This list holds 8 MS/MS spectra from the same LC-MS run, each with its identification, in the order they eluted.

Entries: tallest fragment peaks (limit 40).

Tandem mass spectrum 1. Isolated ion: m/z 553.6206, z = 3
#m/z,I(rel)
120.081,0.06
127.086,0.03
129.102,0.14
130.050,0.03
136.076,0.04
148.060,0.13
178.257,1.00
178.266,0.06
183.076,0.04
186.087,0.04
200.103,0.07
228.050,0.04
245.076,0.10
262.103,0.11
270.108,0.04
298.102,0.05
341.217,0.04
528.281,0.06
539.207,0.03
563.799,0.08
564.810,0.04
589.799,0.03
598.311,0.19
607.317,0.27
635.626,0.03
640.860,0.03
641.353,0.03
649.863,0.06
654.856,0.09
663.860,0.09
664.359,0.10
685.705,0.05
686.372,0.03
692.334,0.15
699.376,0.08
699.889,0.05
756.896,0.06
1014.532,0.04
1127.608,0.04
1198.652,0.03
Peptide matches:
#1 AQKIRSGENAASLANE - strong
Mods: none
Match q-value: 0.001
Species: Homo sapiens
Identified fragments:
y1	148.06
y2	262.10
b2	200.10
b10++	528.28
b11++	563.80
b12++	607.32
b13++	663.86
b14++	699.38
y1-H2O	130.05
y2-NH3	245.08
b2-NH3	183.08
b12-H2O++	598.31
b13-H2O++	654.86
b13++ isotope	664.36

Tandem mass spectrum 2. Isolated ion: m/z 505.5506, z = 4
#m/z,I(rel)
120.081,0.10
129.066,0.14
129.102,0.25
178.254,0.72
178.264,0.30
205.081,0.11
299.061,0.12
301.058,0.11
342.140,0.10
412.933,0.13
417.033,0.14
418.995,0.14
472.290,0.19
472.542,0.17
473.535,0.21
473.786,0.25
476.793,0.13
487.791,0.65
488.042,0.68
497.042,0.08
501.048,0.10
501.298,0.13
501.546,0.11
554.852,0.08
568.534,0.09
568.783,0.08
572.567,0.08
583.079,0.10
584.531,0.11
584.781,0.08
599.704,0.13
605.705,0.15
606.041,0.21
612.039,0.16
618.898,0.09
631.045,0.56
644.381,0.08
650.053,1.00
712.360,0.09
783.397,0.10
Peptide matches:
#1 AGGGQKVRLLKKALEKHAD - strong
Mods: none
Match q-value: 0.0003
Species: Homo sapiens
Identified fragments:
y2	205.08
y3	342.14
y6	712.36
y7	783.40
y16+++	612.04
y17+++	631.05
y17++++	473.54
y18+++	650.05
y18++++	487.79
b2	129.07
b11++	554.85
b12++	618.90
b12+++	412.93
b17+++	605.71
parent-H2O++++	501.05
parent-NH3++++	501.30
y17++++ isotope	473.79
y18++++ isotope	488.04
parent-NH3++++ isotope	501.55
b17+++ isotope	606.04

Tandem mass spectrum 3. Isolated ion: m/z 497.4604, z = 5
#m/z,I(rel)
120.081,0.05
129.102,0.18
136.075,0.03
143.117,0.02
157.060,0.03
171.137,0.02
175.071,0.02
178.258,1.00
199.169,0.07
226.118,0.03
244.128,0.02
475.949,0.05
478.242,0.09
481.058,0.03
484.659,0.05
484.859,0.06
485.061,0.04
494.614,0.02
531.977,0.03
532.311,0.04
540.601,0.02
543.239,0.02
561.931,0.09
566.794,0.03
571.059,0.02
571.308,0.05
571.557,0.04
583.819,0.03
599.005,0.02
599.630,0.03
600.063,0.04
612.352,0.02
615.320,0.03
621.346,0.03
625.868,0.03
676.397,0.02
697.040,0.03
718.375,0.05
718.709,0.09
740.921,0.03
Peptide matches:
#1 SDKPDM[Oxidation]AEIEKFDKSKLKKTE - strong
Mods: oxidation on M6
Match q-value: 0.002
Species: Homo sapiens
Identified fragments:
y10++	612.35
y11++	676.40
y12++	740.92
y13+++	531.98
y18+++	718.38
b5	543.24
a2	175.07
parent-CH4SO^5	484.66
imm F	120.08
parent-CH4SO^5 isotope	484.86
parent-CH4SO^5 2nd isotope	485.06
y13+++ isotope	532.31
y18+++ isotope	718.71

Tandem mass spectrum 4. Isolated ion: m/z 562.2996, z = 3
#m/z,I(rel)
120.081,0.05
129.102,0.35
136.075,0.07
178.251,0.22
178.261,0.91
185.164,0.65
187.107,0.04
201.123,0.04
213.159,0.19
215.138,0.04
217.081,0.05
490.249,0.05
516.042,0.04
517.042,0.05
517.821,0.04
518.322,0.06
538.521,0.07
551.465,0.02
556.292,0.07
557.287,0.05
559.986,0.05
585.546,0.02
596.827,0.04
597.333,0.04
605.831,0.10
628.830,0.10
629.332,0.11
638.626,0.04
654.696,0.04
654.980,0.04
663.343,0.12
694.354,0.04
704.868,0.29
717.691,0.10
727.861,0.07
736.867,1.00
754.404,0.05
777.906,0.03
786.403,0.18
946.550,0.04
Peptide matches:
#1 LVSEYM[Oxidation]SKKIKVDE - strong
Mods: oxidation on M6
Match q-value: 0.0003
Species: Homo sapiens
Identified fragments:
y4	490.25
y8	946.55
y10++	628.83
y12++	736.87
y13++	786.40
b2	213.16
y10-CH4SO++	596.83
y12-CH4SO++	704.87
y12-H2O++	727.86
y13-CH4SO++	754.40
a2	185.16
parent-H2O+++	556.29
internal VS	187.11
internal SE	217.08
imm Y	136.08
y10-CH4SO++ isotope	597.33
y10++ isotope	629.33

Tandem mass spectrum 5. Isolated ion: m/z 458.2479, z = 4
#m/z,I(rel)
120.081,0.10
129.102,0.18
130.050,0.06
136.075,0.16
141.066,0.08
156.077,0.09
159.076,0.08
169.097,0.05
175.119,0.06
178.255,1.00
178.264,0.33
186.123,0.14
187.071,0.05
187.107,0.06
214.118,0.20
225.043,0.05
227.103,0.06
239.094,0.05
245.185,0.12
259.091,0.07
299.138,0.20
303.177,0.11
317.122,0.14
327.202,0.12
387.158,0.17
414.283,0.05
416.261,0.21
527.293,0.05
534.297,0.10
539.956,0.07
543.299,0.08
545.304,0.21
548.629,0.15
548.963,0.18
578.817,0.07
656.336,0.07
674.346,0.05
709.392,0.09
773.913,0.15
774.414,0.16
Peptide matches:
#1 EELKARISASAEELRQ - strong
Mods: none
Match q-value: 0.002
Species: Homo sapiens
Identified fragments:
y2	303.18
y3	416.26
y4	545.30
y5	674.35
b2	259.09
b10++	543.30
b11++	578.82
y1-NH3	130.05
y4-H2O	527.29
y5-H2O	656.34
b6-H2O	709.39
b10-H2O++	534.30

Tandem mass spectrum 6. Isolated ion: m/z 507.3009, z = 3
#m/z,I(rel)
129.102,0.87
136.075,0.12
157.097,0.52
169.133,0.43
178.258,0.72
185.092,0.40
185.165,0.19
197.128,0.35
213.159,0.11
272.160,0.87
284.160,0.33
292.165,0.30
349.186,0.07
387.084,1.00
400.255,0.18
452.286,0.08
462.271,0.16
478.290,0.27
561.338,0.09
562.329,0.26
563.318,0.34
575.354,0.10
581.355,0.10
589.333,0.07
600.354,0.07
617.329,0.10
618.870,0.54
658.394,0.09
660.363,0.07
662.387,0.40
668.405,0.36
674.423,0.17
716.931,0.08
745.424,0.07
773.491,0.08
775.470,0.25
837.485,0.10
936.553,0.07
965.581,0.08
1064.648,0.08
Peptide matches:
#1 SPVLGYKIVYKPVG - very strong
Mods: none
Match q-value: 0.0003
Species: Homo sapiens
Identified fragments:
y3	272.16
y4	400.26
y5	563.32
y6	662.39
y7	775.47
y8++	452.29
y10++	562.33
y11++	618.87
y12++	668.41
y13++	716.93
y13+++	478.29
b2	185.09
b3	284.16
b6	617.33
b7	745.42
a2	157.10
a6	589.33
internal PV-CO	169.13
internal VL-CO	185.17
internal PV	197.13
internal VL	213.16
internal YK	292.17
internal GYK	349.19
internal LGYK	462.27
internal PVLGYK	658.39
imm Y	136.08

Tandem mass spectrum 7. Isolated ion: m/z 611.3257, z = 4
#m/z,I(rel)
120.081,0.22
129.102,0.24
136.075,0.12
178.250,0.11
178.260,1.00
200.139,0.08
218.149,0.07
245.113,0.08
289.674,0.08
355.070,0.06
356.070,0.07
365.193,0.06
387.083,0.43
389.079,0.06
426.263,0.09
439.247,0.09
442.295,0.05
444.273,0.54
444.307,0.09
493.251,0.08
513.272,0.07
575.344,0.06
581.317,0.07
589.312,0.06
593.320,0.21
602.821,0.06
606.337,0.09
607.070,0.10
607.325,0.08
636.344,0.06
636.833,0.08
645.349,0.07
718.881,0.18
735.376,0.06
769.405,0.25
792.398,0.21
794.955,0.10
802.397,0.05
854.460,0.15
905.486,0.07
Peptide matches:
#1 LNHQLEGLTFQMKKNAEELKA - very strong
Mods: none
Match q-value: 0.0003
Species: Homo sapiens
Identified fragments:
y2	218.15
y10++	581.32
y11++	645.35
y12++	718.88
y13++	769.41
y13+++	513.27
y15++	854.46
b3	365.19
b4	493.25
b5	606.34
b6	735.38
b7	792.40
b8	905.49
y11-H2O++	636.34
y11-NH3++	636.83
a2	200.14
parent-NH3++++	607.07
imm F	120.08
parent-NH3++++ isotope	607.33

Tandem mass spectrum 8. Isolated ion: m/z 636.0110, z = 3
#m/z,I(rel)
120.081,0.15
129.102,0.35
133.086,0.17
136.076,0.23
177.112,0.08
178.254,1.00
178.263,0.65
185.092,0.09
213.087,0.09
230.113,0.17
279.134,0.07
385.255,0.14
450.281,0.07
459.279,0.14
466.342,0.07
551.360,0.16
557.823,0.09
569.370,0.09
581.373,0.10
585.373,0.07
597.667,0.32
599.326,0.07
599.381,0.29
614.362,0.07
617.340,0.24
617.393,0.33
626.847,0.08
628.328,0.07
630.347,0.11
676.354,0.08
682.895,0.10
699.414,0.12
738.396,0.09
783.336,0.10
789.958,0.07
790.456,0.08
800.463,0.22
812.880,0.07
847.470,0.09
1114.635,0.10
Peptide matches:
#1 DPDTLHIWKTNSLPLR - very strong
Mods: none
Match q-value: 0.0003
Species: Homo sapiens
Identified fragments:
y3	385.26
y5	585.37
y6	699.41
y7	800.46
y9	1114.64
y9++	557.82
y10++	614.36
y11++	682.90
y13++	789.96
y14++	847.47
y15+++	597.67
b2	213.09
a2	185.09
y13++ isotope	790.46

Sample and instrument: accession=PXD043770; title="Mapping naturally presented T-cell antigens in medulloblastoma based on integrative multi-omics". Species: Homo sapiens. Immunopeptidomics atlas of medulloblastoma: HLA class I and class II peptides were immunoprecipitated from tumors of patients and sequenced by LC-MS/MS to find tumor-associated antigens, compared against a benign immunopeptidome database and integrated with transcriptomic and epigenetic data. Each tumor gives HLA class I and, for some, class II eluates, often with repeated injections. Sample conditions: material: brain tumor tissue; clinical group: medulloblastoma; extract: HLA class II immunoprecipitation (Tü39 and L243). The analysis was done without digesting the sample with a protease. MS instrument: Orbitrap Fusion Lumos | fragmentation: HCD.